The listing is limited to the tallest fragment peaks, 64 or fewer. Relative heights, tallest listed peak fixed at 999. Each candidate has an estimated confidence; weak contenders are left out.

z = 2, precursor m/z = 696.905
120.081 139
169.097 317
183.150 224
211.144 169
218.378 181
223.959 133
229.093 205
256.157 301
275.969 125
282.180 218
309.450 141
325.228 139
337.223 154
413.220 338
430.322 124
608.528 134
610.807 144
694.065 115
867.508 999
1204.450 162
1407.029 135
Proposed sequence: APIMIPVGPATLGR (confidence 85%) or something unlisted (confidence 15%)
Modified residues: none
Calculated mass: 1391.7959 Da
Share of listed intensity explained: 49%
Backbone bonds with an ion: 4 of 13
Identified fragments: 169.10: b2, 183.15: PI-CO internal, 211.14: PI internal, 282.18: b3, 413.22: b4, 867.51: y9

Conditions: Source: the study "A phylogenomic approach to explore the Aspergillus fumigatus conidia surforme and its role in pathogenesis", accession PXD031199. Sample details: material: conidial surface peptides (trypsin shaving); medium: potato dextrose agar. Digestion enzyme: trypsin. For these measurements the instrument was Q Exactive HF.